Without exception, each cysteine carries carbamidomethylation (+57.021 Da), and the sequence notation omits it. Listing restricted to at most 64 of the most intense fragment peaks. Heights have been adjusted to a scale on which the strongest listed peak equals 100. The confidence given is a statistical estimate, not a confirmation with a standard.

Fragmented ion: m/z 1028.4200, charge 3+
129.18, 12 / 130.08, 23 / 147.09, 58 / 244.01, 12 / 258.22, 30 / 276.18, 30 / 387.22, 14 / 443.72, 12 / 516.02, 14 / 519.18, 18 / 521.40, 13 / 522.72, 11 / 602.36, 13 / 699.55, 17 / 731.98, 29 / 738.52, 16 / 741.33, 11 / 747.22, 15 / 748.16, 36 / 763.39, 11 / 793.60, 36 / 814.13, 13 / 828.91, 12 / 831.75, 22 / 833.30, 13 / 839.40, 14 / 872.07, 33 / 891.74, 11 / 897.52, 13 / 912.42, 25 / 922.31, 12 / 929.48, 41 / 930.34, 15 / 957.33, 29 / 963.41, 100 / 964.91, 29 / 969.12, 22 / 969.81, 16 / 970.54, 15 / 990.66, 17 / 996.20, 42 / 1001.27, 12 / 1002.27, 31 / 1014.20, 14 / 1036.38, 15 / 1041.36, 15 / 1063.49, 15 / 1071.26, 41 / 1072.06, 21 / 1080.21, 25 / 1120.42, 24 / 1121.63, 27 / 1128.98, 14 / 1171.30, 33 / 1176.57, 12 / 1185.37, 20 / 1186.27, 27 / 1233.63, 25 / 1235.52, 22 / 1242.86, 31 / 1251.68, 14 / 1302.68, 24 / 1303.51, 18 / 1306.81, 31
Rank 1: MLDRNS(ph)DDEEDGRVQTLS(ph)DVENEEK [95%]
Mods: phosphorylation on S6 and phosphorylation on S18 | Chemical formula: C115H189N35O58P2S | Error: +8.8 ppm | Share of listed intensity explained: 31% | Backbone bonds with an ion: 6 of 24 | Source protein: U3 small nucleolar RNA-associated protein 14 (UTP14, Q04500) | Protein positions: 483-507 | Organism: Saccharomyces cerevisiae | Order taken from the database: M1-D7, D8-E9, E10-G12, R13-E21, N22-E23
Interpreted peaks:
| m/z | ion |
|---|---|
| 129.18 | y1-H2O |
| 147.09 | y1 |
| 258.22 | y2-H2O |
| 276.18 | y2 |
| 387.22 | y3-H2O |
| 519.18 | y4 |
| 602.36 | a5 |
| 747.22 | y6 or b19-H3PO4+++ |
| 793.60 | y14-H3PO4++ |
| 814.13 | y13++ |
| 872.07 | b15-H3PO4++ |
| 912.42 | b7 |
| 929.48 | b8-H3PO4 |
| 930.34 | b8-H3PO4 M+1 |
| 964.91 | y16++ |
| 996.20 | precursor-H3PO4+++ |
| 1235.52 | y21-H3PO4++ |

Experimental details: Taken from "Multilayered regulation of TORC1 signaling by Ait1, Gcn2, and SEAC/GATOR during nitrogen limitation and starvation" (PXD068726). Taxon: Saccharomyces cerevisiae. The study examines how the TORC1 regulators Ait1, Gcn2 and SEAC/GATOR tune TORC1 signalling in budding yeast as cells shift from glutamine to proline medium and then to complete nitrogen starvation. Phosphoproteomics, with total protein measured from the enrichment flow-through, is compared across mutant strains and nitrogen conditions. Peptides were produced with trypsin as the protease. Instrument used: Orbitrap Fusion Lumos. Expect fragment mass errors of up to 0.5 m/z.